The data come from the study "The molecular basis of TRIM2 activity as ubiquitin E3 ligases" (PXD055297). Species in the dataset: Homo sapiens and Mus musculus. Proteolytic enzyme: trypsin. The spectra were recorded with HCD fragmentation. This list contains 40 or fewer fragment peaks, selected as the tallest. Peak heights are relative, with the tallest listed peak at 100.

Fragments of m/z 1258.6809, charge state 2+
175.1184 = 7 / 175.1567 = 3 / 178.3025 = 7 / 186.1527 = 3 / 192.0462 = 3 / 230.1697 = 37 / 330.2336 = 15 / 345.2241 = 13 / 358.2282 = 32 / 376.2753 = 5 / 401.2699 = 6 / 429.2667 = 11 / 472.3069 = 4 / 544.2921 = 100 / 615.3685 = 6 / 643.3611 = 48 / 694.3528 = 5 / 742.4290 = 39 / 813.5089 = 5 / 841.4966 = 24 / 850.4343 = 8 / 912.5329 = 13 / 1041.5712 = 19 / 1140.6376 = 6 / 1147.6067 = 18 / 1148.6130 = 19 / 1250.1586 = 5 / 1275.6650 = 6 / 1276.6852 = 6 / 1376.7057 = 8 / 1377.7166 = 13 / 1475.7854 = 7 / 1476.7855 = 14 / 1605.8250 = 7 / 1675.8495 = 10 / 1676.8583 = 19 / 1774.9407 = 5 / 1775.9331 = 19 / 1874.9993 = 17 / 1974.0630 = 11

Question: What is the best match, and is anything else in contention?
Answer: (tmt)-QADVVVAEVTQPSLGVGYELGR
Conf.: very strong, 99%

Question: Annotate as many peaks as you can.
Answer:
- 544.2921: b(3)
- 643.3611: b(4)
- 742.4290: b(5)
- 230.1697: whole tag
- 358.2282: b(1)
- 841.4966: b(6)
- 1041.5712: b(8)
- 1148.6130: y(11) iso1
- 1676.8583: y(16) iso1
- 1147.6067: y(11)
- 330.2336: a(1)
- 912.5329: b(7)
- 345.2241: y(3)
- 429.2667: b(2)
- 1675.8495: y(16)
- 850.4343: y(8)
- 1376.7057: y(13)
- 175.1184: y(1)
- 1475.7854: y(14)
- 615.3685: a(4)
- 1140.6376: b(9)
- 401.2699: a(2)
- 1275.6650: y(12)
- 1250.1586: precursor-NH3^2+
- 1774.9407: y(17)
- 694.3528: y(6)